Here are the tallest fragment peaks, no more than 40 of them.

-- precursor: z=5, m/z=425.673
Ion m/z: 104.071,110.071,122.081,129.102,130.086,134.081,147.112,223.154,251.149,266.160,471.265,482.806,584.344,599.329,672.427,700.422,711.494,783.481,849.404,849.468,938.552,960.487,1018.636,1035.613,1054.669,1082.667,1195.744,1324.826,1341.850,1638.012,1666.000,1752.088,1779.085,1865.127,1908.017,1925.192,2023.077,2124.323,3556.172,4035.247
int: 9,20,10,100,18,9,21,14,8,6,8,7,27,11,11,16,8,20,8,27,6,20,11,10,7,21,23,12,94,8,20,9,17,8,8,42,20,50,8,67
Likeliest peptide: AKIKARDLRGKKKEELLK (fairly confident)
Mods: none
Chemical formula: C94H174N30O25
Cleavages seen: 4 of 17
Marked peaks: y1 = 147.112, y11 = 1341.850, y16 = 1925.192, b7 = 783.481, b16 = 1865.127, y1-H2O = 129.102, y1-NH3 = 130.086, y11-NH3 = 1324.826, y14-H2O = 1666.000, y17-NH3 2+ = 1018.636, p = 2124.323, int(KARD) = 471.265

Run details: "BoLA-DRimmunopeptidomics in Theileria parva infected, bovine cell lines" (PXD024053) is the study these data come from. The sample originates from Bos taurus. No enzymatic digestion preceded the measurement of these peptides.